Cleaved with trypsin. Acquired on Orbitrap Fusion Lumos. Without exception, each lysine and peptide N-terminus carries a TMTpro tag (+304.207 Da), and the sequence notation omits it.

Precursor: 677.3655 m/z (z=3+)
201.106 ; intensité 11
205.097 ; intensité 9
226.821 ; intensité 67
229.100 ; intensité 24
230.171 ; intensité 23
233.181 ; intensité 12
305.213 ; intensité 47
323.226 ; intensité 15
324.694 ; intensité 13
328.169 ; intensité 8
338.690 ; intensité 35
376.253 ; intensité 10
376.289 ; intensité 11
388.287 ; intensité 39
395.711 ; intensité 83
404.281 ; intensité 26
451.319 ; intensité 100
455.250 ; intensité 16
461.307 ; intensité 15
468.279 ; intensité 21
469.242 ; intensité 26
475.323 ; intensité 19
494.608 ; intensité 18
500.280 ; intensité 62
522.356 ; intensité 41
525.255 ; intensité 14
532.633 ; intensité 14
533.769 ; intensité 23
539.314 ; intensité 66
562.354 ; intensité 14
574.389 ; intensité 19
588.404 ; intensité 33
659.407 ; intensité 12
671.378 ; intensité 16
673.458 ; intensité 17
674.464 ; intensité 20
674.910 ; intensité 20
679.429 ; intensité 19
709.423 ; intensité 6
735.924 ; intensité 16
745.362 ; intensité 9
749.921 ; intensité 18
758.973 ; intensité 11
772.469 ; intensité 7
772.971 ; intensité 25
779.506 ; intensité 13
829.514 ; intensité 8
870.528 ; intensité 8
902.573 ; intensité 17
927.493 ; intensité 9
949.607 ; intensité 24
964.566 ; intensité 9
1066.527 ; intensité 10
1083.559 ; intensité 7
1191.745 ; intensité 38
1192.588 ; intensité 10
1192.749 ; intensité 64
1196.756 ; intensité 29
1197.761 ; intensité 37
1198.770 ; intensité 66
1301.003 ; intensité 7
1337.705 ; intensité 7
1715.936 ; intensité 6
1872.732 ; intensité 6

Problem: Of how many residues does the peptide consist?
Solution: Peptide length = 11 residues.

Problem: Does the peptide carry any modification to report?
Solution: No, none to report.

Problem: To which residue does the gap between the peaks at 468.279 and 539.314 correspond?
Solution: With a residue mass of 71.037, alanine (A) matches the gap of 71.035.

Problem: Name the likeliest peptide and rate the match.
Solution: {"YAHNFEKPMVW": "very strong"}

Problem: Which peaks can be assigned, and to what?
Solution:
395.71: b4++
539.31: b2
305.21: intact tag
338.69: b3++
469.24: b5++
533.77: b6++
468.28: b1
749.92: b7++
525.26: b6-NH3++
659.41: EKP internal
1066.53: b6
964.57: y5
205.10: y1
328.17: PMV internal
1337.71: y8-NH3
709.42: FEK internal